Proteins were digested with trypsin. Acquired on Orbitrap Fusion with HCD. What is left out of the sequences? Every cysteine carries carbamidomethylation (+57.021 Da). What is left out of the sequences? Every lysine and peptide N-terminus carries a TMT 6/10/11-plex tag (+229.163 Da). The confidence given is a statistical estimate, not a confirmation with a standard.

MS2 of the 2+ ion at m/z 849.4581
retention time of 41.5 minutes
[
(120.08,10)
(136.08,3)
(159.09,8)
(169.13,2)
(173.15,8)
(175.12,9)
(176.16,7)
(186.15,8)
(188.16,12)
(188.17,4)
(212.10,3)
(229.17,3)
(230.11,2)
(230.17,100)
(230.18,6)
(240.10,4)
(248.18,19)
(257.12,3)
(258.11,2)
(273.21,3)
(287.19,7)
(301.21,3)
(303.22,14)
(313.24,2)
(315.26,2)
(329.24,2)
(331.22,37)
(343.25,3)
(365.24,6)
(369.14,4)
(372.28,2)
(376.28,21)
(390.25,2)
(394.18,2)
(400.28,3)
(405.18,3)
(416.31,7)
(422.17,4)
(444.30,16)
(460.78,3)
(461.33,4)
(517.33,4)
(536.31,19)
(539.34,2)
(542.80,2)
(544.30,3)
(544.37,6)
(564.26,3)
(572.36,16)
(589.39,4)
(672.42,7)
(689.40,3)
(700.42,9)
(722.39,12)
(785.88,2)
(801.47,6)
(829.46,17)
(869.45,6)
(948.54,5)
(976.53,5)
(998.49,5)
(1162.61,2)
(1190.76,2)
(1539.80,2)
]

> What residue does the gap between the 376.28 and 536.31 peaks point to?
Measured gap 160.03 versus residue mass 160.03: a match to cysteine (C) with carbamidomethylation.

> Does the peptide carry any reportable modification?
No reportable modification.

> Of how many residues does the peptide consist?
The peptide has 9 residues.

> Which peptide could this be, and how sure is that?
TLQQEFWCK (0.99)

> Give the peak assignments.
- 230.17: intact tag
- 331.22: b1
- 376.28: y1
- 536.31: y2
- 829.46: b5
- 572.36: b3
- 444.30: b2
- 303.22: a1
- 722.39: y3
- 120.08: F immonium
- 700.42: b4
- 159.09: W immonium
- 672.42: a4
- 416.31: a2
- 544.37: a3
- 869.45: y4
- 801.47: a5
- 976.53: b6
- 948.54: a6
- 998.49: y5
- 240.10: QE-H2O internal
- 405.18: QEF internal
- 257.12: QQ internal
- 230.11: QE-CO internal
- 258.11: QE internal
- 1162.61: b7

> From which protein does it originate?
Nucleoporin 160 (Nup160, D3ZBL6), residues 492 to 500.